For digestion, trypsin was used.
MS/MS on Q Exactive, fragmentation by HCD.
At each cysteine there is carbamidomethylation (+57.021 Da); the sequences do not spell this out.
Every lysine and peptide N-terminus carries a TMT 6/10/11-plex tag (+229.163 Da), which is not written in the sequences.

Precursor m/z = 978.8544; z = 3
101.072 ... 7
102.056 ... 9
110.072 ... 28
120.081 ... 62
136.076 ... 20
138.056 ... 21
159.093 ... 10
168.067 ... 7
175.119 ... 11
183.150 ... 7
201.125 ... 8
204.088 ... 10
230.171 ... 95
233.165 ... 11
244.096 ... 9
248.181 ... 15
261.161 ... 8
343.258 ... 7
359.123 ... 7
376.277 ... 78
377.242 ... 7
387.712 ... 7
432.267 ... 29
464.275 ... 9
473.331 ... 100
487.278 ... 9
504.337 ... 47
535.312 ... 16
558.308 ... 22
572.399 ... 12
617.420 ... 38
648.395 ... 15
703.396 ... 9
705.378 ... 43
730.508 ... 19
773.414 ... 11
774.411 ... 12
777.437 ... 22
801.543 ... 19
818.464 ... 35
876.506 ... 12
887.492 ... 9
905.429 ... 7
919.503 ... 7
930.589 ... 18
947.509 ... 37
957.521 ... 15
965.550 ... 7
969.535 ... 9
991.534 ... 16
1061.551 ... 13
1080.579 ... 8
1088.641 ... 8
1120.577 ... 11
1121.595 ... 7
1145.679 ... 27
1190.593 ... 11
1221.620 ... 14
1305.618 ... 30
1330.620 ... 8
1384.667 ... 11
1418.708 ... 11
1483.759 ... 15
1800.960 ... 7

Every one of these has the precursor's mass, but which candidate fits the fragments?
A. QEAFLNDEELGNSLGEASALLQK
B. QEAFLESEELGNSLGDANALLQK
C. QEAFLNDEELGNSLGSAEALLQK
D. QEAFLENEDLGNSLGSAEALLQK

Candidate D, QEAFLENEDLGNSLGSAEALLQK. For the b and y ions, the match counts are 13 for A, 10 for B, 14 for C and 16 for D.

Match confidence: 99%
Annotated peaks: y1 +K 376.277, y2 +Q 504.337, y3 +L 617.420, y4 +L 730.508, y5 +A 801.543, y6 +E 930.589, y9 +GSA 1145.679, b2 +QE 487.278, b3 +A 558.308, b4 +F 705.378, b5 +L 818.464, b6 +E 947.509, b7 +N 1061.551, b8 +E 1190.593, b9 +D 1305.618, b10 +L 1418.708, int(SL) 201.125, int(FL-CO) 233.165, int(EN) 244.096, int(FL) 261.161, int(NED) 359.123, imm(Q) 101.072, imm(E) 102.056, imm(F) 120.081, intact tag 230.171